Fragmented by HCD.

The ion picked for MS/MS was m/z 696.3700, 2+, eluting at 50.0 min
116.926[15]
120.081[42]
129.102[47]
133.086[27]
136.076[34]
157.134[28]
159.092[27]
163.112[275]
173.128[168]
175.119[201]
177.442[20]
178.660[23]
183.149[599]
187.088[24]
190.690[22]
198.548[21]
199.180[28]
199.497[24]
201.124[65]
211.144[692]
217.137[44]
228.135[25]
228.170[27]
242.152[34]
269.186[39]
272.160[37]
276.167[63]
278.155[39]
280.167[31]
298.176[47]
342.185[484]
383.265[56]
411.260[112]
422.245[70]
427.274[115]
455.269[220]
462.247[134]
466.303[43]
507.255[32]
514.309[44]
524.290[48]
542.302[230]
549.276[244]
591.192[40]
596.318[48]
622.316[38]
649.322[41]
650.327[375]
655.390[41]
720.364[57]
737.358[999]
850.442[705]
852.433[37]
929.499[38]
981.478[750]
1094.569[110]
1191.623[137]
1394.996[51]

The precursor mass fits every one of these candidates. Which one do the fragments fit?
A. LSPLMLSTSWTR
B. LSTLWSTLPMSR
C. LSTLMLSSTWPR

A - LSPLMLSTSWTR.

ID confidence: 99%
Explained peaks: 159.092: W immonium, 173.128: a2, 175.119: y1, 183.149: internal PL-CO, 201.124: b2, 211.144: internal PL, 276.167: y2, 280.167: b3-H2O, 298.176: b3, 342.185: internal PLM, 383.265: a4, 411.260: b4, 455.269: internal PLML, 462.247: y3, 514.309: a5, 524.290: b5-H2O, 542.302: b5, 549.276: y4, 596.318: y10++, 650.327: y5, 655.390: b6, 737.358: y6, 850.442: y7, 981.478: y8, 1094.569: y9, 1191.623: y10